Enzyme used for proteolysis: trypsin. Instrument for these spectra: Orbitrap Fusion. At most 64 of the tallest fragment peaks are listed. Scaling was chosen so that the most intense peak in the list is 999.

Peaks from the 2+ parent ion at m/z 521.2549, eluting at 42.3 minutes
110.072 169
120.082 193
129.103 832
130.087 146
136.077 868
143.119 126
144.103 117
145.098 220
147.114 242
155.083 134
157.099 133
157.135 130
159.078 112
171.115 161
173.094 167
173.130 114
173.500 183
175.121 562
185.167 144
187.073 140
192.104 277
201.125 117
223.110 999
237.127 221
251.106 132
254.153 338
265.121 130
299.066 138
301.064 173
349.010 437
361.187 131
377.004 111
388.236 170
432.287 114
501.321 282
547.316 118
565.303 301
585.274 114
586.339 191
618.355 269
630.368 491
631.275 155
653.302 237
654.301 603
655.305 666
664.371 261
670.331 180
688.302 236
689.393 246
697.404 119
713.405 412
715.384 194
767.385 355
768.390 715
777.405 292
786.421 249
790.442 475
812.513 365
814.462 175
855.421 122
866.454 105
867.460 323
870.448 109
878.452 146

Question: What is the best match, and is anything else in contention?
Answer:
* YTM[Oxidation]EINVR	near certain

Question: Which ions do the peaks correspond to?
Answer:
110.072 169 ?
120.082 193 ?
129.103 832 ?
130.087 146 ?
136.077 868 imm(Y)
143.119 126 ?
144.103 117 ?
145.098 220 ?
147.114 242 ?
155.083 134 ?
157.099 133 ?
157.135 130 ?
159.078 112 ?
171.115 161 ?
173.094 167 ?
173.130 114 ?
173.500 183 ?
175.121 562 y1
185.167 144 ?
187.073 140 ?
192.104 277 ?
201.125 117 ?
223.110 999 ?
237.127 221 a2
251.106 132 ?
254.153 338 ?
265.121 130 b2
299.066 138 ?
301.064 173 ?
349.010 437 ?
361.187 131 ?
377.004 111 ?
388.236 170 y3
432.287 114 ?
501.321 282 y4
547.316 118 ?
565.303 301 ?
585.274 114 ?
586.339 191 ?
618.355 269 ?
630.368 491 y5
631.275 155 ?
653.302 237 ?
654.301 603 ?
655.305 666 ?
664.371 261 ?
670.331 180 ?
688.302 236 ?
689.393 246 ?
697.404 119 ?
713.405 412 y6-64
715.384 194 ?
767.385 355 ?
768.390 715 ?
777.405 292 y6
786.421 249 ?
790.442 475 ?
812.513 365 ?
814.462 175 ?
855.421 122 ?
866.454 105 ?
867.460 323 ?
870.448 109 ?
878.452 146 y7

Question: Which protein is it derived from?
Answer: Polyunsaturated fatty acid lipoxygenase ALOX15 (ALOX15, P16469), residues 396 to 403 (shared; other genes: 4).

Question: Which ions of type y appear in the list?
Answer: y1, y3, y4, y5, y6 and y7.

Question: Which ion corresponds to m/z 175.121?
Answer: Ion: y1. m/z: 175.121. Corresponds to the last residue (R), charge 1+.

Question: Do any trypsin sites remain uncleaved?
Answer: Count: 0.